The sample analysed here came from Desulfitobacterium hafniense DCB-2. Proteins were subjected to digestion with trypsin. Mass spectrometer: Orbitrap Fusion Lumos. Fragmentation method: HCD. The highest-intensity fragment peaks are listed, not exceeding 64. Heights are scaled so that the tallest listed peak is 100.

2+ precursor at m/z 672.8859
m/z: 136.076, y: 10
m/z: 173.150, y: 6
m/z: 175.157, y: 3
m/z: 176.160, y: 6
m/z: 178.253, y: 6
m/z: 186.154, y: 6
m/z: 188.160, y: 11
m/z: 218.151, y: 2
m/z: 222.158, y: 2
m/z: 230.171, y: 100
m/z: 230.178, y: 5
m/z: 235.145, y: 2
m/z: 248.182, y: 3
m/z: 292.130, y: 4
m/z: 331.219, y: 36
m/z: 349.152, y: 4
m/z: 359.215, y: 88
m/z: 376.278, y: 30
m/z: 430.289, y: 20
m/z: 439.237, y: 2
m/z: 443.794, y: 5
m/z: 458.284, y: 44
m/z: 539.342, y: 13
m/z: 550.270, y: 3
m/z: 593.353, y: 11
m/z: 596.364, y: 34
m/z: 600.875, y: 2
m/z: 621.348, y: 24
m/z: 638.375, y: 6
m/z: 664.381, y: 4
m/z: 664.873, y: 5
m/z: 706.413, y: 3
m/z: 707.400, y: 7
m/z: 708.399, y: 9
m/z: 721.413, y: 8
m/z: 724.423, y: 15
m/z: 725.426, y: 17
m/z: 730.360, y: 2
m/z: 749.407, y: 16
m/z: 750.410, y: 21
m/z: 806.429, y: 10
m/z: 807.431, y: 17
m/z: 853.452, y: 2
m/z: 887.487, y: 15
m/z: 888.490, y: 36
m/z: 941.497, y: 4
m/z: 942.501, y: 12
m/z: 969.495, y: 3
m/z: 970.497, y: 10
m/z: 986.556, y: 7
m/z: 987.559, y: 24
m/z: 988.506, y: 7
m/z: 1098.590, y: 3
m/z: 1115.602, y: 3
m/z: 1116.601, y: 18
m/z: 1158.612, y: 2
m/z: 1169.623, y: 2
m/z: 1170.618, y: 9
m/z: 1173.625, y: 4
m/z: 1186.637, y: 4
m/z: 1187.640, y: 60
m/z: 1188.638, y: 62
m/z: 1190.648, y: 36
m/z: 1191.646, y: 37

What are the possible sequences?
1. [+229.1629]-EVYQGYK[+229.1629] (firm)

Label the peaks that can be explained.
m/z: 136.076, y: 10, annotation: Y immonium
m/z: 173.150, y: 6, annotation: ?
m/z: 175.157, y: 3, annotation: ?
m/z: 176.160, y: 6, annotation: ?
m/z: 178.253, y: 6, annotation: ?
m/z: 186.154, y: 6, annotation: ?
m/z: 188.160, y: 11, annotation: ?
m/z: 218.151, y: 2, annotation: ?
m/z: 222.158, y: 2, annotation: ?
m/z: 230.171, y: 100, annotation: cleaved tag
m/z: 230.178, y: 5, annotation: ?
m/z: 235.145, y: 2, annotation: ?
m/z: 248.182, y: 3, annotation: ?
m/z: 292.130, y: 4, annotation: ?
m/z: 331.219, y: 36, annotation: a1+
m/z: 349.152, y: 4, annotation: internal YQG
m/z: 359.215, y: 88, annotation: b1+
m/z: 376.278, y: 30, annotation: y1+
m/z: 430.289, y: 20, annotation: a2+
m/z: 439.237, y: 2, annotation: ?
m/z: 443.794, y: 5, annotation: ?
m/z: 458.284, y: 44, annotation: b2+
m/z: 539.342, y: 13, annotation: y2+
m/z: 550.270, y: 3, annotation: ?
m/z: 593.353, y: 11, annotation: a3+
m/z: 596.364, y: 34, annotation: y3+
m/z: 600.875, y: 2, annotation: ?
m/z: 621.348, y: 24, annotation: b3+
m/z: 638.375, y: 6, annotation: ?
m/z: 664.381, y: 4, annotation: ?
m/z: 664.873, y: 5, annotation: ?
m/z: 706.413, y: 3, annotation: y4-H2O+
m/z: 707.400, y: 7, annotation: y4-NH3+
m/z: 708.399, y: 9, annotation: ?
m/z: 721.413, y: 8, annotation: a4+
m/z: 724.423, y: 15, annotation: y4+
m/z: 725.426, y: 17, annotation: ?
m/z: 730.360, y: 2, annotation: ?
m/z: 749.407, y: 16, annotation: b4+
m/z: 750.410, y: 21, annotation: ?
m/z: 806.429, y: 10, annotation: b5+
m/z: 807.431, y: 17, annotation: ?
m/z: 853.452, y: 2, annotation: ?
m/z: 887.487, y: 15, annotation: y5+
m/z: 888.490, y: 36, annotation: ?
m/z: 941.497, y: 4, annotation: a6+
m/z: 942.501, y: 12, annotation: ?
m/z: 969.495, y: 3, annotation: b6+
m/z: 970.497, y: 10, annotation: ?
m/z: 986.556, y: 7, annotation: y6+
m/z: 987.559, y: 24, annotation: ?
m/z: 988.506, y: 7, annotation: ?
m/z: 1098.590, y: 3, annotation: ?
m/z: 1115.602, y: 3, annotation: ?
m/z: 1116.601, y: 18, annotation: ?
m/z: 1158.612, y: 2, annotation: ?
m/z: 1169.623, y: 2, annotation: ?
m/z: 1170.618, y: 9, annotation: ?
m/z: 1173.625, y: 4, annotation: ?
m/z: 1186.637, y: 4, annotation: ?
m/z: 1187.640, y: 60, annotation: ?
m/z: 1188.638, y: 62, annotation: ?
m/z: 1190.648, y: 36, annotation: ?
m/z: 1191.646, y: 37, annotation: ?

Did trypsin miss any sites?
Count: 0.

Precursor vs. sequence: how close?
m/z calculated: 672.8818. Resulting error: +6.1 ppm.

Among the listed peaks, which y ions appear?
y1, y2, y3, y4, y5 and y6.